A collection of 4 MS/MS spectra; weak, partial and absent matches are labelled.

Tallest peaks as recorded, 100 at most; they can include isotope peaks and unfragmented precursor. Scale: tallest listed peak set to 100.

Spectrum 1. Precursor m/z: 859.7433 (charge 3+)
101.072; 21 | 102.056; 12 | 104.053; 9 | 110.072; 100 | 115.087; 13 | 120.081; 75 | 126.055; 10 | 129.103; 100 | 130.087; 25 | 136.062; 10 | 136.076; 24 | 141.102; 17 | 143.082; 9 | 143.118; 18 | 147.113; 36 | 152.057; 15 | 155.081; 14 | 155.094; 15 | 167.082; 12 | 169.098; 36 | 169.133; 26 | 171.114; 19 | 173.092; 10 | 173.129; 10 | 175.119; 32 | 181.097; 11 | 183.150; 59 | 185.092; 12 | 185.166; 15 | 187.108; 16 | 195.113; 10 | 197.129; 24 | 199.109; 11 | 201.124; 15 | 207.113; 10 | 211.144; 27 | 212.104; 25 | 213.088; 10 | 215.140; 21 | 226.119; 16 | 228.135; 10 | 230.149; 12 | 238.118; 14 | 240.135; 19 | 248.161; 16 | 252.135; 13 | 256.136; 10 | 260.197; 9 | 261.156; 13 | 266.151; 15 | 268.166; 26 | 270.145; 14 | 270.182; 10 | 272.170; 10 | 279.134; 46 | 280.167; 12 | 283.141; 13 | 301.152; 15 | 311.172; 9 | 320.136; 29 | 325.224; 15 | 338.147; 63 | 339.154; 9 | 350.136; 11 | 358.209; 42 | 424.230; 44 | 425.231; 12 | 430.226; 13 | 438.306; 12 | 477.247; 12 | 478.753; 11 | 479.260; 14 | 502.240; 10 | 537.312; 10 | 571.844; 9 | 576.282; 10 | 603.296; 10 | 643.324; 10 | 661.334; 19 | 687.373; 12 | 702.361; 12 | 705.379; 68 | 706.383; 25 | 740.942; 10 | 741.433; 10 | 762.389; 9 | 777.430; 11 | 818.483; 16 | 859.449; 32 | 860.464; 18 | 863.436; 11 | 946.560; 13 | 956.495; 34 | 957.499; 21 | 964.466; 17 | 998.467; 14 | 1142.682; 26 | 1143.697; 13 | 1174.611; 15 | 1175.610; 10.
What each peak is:
147.113 y1
261.156 y2
358.209 y3
576.282 y5
863.436 y8
964.466 y9
1174.611 y11
129.103 y1-H2O
130.087 y1-NH3
603.296 b11-H3PO4 2+
215.140 a2
102.056 immonium E
104.053 immonium M
120.081 immonium F
1175.610 y11 isotope
Best match: LETKTS[+79.9663]DVSFDVPLTSSISMPNK isolated at M+1
Confidence in the match: less likely
Alternatives: LETKTSDVS[+79.9663]FDVPLTSSISMPNK isolated at M+1 (less likely); LETKT[+79.9663]SDVSFDVPLTSSISMPNK isolated at M+1 (less likely); LET[+79.9663]KTSDVSFDVPLTSSISMPNK isolated at M+1 (less likely)
Taxon: Neurospora crassa

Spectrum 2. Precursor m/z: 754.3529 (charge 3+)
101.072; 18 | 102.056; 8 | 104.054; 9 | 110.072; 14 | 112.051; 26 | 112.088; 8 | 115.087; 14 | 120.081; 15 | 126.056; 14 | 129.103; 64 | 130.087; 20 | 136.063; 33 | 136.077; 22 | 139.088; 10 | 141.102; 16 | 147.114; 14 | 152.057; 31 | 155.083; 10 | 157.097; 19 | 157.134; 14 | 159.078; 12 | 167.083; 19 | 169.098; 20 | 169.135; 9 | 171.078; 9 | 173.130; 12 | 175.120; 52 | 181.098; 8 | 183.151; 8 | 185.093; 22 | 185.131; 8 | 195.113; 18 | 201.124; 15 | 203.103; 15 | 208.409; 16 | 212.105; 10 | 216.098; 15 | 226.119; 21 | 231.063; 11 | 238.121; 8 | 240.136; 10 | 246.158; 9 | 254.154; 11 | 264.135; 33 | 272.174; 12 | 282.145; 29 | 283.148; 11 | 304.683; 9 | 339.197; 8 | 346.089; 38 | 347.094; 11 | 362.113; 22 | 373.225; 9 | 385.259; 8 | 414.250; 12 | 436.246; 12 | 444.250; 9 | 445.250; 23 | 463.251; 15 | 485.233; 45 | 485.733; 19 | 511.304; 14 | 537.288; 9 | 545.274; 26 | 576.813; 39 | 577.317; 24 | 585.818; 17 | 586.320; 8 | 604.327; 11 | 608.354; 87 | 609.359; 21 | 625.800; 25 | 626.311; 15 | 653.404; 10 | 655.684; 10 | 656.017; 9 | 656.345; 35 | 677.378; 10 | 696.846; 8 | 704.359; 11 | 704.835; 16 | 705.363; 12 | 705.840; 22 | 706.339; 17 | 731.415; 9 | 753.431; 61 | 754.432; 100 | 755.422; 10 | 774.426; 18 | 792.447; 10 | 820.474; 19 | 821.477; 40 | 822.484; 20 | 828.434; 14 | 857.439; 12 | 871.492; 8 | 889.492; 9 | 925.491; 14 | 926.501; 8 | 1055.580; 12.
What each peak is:
175.120 y1
246.158 y2
414.250 y4
511.304 y5
608.354 y6
304.683 y6 2+
485.233 y9 2+
625.800 y12 2+
203.103 b2
677.378 y7-H3PO4
339.197 y7-H3PO4 2+
774.426 y8-H3PO4
871.492 y9-H3PO4
436.246 y9-H3PO4 2+
1055.580 y11-H3PO4
576.813 y12-H3PO4 2+
185.093 b2-H2O
240.136 PAA internal
264.135 PPS-H2O internal
282.145 PPS internal
362.113 PPS[+79.9663] internal
101.072 immonium Q
104.054 immonium M
112.088 immonium R-NH3
283.148 PPS internal isotope
485.733 y9 2+ isotope
577.317 y12-H3PO4 2+ isotope
609.359 y6 isotope
Best match: TTSSMSISSQPPSPPS[+79.9663]PPPAAR isolated at M+1
Confidence in the match: about even
Alternatives: TTSSMSISSQPPS[+79.9663]PPSPPPAAR isolated at M+1 (about even)
Taxon: Neurospora crassa

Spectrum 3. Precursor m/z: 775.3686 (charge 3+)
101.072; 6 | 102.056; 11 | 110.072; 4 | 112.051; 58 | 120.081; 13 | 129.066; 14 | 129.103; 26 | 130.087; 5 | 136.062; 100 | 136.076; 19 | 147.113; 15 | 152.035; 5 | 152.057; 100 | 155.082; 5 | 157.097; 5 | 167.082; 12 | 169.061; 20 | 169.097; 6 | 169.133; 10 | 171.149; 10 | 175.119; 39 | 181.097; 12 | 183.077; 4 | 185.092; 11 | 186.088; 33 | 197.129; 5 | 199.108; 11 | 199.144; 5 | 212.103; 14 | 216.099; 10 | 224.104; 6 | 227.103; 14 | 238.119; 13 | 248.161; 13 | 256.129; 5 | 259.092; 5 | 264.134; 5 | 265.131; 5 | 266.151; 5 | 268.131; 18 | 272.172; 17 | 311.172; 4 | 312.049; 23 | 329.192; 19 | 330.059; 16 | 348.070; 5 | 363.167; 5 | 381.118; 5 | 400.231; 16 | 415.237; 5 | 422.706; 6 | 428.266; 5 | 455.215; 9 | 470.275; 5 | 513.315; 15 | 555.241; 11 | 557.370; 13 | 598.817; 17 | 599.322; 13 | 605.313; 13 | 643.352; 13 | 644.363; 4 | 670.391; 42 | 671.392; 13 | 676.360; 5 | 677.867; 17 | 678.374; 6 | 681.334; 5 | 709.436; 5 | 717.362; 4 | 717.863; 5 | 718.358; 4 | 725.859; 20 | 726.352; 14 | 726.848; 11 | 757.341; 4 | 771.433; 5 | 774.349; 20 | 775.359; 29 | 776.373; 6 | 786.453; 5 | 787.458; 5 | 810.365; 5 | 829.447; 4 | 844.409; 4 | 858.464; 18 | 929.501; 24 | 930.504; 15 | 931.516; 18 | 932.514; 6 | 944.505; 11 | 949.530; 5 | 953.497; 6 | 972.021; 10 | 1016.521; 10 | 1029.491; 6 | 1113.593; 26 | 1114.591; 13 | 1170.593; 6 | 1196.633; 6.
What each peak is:
175.119 y1
670.391 y6
771.433 y7
858.464 y8
929.501 y9
1016.521 y10
1113.593 y11
186.088 b2
1029.491 b9
1196.633 y12-H3PO4
598.817 y12-H3PO4 2+
169.061 b2-NH3
265.131 b3-H2O
363.167 b4-NH3
605.313 b6-H3PO4
931.516 b9-H3PO4
238.119 PSA-H2O internal
256.129 PSA internal
101.072 immonium Q
599.322 y12-H3PO4 2+ isotope
671.392 y6 isotope
930.504 y9 isotope
932.514 b9-H3PO4 isotope
1114.591 y11 isotope
Best match: GQPPRS[+79.9663]PTKT[+79.9663]PSASTPSLPTR isolated at M+1
Confidence in the match: highly likely
Calculated monoisotopic mass: 2322.0770 Da
Matched intensity: 28%
Taxon: Neurospora crassa

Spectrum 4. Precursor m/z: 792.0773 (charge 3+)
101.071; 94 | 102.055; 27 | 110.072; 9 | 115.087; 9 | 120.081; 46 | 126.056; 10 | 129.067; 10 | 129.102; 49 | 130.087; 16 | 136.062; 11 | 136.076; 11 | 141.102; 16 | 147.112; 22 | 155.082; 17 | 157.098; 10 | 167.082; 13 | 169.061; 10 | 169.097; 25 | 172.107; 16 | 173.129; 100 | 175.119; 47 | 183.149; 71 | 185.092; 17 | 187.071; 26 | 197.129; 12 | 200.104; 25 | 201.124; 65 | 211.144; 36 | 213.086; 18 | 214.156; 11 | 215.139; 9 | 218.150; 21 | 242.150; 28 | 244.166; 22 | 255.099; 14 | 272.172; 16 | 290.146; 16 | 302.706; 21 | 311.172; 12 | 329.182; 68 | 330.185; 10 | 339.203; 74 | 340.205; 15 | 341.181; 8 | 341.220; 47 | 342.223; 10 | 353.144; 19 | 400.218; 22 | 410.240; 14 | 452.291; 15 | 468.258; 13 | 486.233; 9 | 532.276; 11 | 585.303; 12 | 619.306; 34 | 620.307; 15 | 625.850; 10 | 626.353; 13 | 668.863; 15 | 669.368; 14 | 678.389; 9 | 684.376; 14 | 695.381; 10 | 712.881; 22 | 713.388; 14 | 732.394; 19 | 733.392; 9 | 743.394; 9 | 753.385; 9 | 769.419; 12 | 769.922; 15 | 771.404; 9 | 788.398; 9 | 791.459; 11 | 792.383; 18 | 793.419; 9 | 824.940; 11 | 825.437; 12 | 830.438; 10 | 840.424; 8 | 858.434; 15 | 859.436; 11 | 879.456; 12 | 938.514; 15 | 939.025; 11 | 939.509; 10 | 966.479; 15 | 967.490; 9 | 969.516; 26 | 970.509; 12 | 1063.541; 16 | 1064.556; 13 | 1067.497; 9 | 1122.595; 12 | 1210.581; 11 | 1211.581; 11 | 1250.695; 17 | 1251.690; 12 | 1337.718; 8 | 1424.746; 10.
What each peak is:
147.112 y1
218.150 y2
1067.497 y10
201.124 b2
329.182 b3
400.218 b4
938.514 b9
1122.595 b11
129.102 y1-H2O
130.087 y1-NH3
532.276 y6-H3PO4
619.306 y7-H3PO4
969.516 y10-H3PO4
1250.695 y13-H3PO4
625.850 y13-H3PO4 2+
1337.718 y14-H3PO4
1424.746 y15-H3PO4
712.881 y15-H3PO4 2+
769.419 y16-H3PO4 2+
311.172 b3-H2O
173.129 a2
339.203 PIQ internal
410.240 LQAP internal
626.353 PIQLSS internal
101.071 immonium Q
330.185 b3 isotope
340.205 PIQ internal isotope
620.307 y7-H3PO4 isotope
713.388 y15-H3PO4 2+ isotope
769.922 y16-H3PO4 2+ isotope
939.509 b9 isotope
1251.690 y13-H3PO4 isotope
Best match: SLQAPIQLSSPAIPRPSSS[+79.9663]SAAK isolated at M+1
Confidence in the match: less likely
Alternatives: SLQAPIQLSSPAIPRPSSSS[+79.9663]AAK isolated at M+1 (less likely); SLQAPIQLSSPAIPRPSS[+79.9663]SSAAK isolated at M+1 (less likely); SLQAPIQLSSPAIPRPS[+79.9663]SSSAAK isolated at M+1 (less likely)
Taxon: Neurospora crassa

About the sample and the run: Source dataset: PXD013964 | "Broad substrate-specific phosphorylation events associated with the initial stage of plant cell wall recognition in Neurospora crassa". Organism(s): Neurospora crassa. The sample was digested using trypsin. Spectra were acquired on Q Exactive.